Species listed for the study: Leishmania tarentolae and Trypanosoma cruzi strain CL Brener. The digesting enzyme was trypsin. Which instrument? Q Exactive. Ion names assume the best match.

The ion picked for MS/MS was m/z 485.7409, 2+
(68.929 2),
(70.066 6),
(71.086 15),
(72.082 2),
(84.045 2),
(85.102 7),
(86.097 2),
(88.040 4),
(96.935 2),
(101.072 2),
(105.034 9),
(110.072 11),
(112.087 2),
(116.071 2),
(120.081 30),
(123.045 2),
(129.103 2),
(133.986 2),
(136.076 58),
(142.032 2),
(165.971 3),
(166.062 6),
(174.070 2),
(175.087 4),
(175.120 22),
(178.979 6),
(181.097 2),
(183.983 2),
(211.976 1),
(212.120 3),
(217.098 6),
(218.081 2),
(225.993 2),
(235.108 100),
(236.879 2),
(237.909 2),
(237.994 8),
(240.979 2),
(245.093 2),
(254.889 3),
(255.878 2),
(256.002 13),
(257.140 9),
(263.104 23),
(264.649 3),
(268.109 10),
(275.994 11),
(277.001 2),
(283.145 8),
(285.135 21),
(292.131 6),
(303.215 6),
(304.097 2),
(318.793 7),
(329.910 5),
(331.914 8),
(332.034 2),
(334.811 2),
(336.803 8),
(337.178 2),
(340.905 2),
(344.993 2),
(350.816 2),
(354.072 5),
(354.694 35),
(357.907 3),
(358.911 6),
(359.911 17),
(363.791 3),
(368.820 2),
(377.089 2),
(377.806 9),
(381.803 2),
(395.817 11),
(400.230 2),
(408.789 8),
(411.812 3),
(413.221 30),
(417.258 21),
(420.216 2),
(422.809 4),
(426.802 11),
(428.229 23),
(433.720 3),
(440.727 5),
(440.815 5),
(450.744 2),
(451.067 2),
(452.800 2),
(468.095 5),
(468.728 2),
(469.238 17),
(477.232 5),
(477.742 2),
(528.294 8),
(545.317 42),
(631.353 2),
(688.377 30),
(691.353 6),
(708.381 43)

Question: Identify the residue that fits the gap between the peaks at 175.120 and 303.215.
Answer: The spacing of 128.095 matches lysine (K), whose residue mass is 128.095.

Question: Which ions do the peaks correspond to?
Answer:
| m/z | ion |
|---|---|
| 175.120 | y1 |
| 303.215 | y2 |
| 417.258 | y3 |
| 545.317 | y4 |
| 708.381 | y5 |
| 354.694 | y5++ |
| 428.229 | y6++ |
| 263.104 | b2 |
| 400.230 | y3-NH3 |
| 528.294 | y4-NH3 |
| 264.649 | y4-NH3++ |
| 691.353 | y5-NH3 |
| 245.093 | b2-H2O |
| 88.040 | a1 |
| 235.108 | a2 |
| 477.232 | parent-NH3++ |
| 292.131 | int. YQ |
| 84.045 | Q-NH3 immonium |
| 101.072 | Q immonium |
| 112.087 | R-NH3 immonium |
| 120.081 | F immonium |
| 136.076 | Y immonium |

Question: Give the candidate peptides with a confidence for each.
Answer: {"DFYQNKR": 0.99}

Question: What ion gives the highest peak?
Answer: The peak at m/z 235.108 is assigned to a2, which represents the first 2 residues (DF), charge 1+, minus CO.

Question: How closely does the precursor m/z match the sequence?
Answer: Calculated m/z: 485.7407; error: +0.4 ppm.

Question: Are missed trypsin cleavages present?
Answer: The missed-cleavage count is 1, with no cut after K6.

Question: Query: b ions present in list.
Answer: b2.